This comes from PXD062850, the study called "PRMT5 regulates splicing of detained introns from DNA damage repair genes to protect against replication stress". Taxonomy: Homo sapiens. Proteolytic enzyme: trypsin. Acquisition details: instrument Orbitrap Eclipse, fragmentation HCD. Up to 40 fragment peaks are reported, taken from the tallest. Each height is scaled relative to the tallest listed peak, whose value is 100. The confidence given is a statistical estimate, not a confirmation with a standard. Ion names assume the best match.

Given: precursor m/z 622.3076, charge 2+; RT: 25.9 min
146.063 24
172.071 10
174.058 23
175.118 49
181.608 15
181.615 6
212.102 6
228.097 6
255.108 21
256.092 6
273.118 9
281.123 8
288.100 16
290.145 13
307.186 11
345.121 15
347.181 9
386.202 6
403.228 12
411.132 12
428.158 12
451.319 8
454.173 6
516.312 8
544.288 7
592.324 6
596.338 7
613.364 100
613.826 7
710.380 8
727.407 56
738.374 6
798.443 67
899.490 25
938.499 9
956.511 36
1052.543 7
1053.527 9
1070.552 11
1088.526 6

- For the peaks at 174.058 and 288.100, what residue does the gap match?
  Delta = 114.042; match: asparagine (N) (residue mass 114.043).

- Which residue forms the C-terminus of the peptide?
  It is arginine (R).

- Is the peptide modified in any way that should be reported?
  Yes. To be listed: acetylation on the N-terminus.

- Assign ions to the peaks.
  m/z 175.118: y1
m/z 290.145: y2
m/z 403.228: y3
m/z 516.312: y4
m/z 613.364: y5
m/z 307.186: y5(2+)
m/z 727.407: y6
m/z 798.443: y7
m/z 899.490: y8
m/z 956.511: y9
m/z 1070.552: y10
m/z 174.058: b1
m/z 288.100: b2
m/z 345.121: b3
m/z 273.118: y2-NH3
m/z 386.202: y3-NH3
m/z 596.338: y5-NH3
m/z 710.380: y6-NH3
m/z 938.499: y9-H2O
m/z 1052.543: y10-H2O
m/z 1053.527: y10-NH3
m/z 428.158: b4-H2O
m/z 146.063: a1
m/z 172.071: internal-NG
m/z 212.102: internal-NP

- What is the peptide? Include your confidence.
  {"(ac)-MNGTANPLLDR": 0.99}

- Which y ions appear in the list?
  y1, y2, y3, y4, y5, y6, y7, y8, y9 and y10.

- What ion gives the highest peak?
  The signal at m/z 613.364 is annotated y5: the last 5 residues (PLLDR), charge 1+.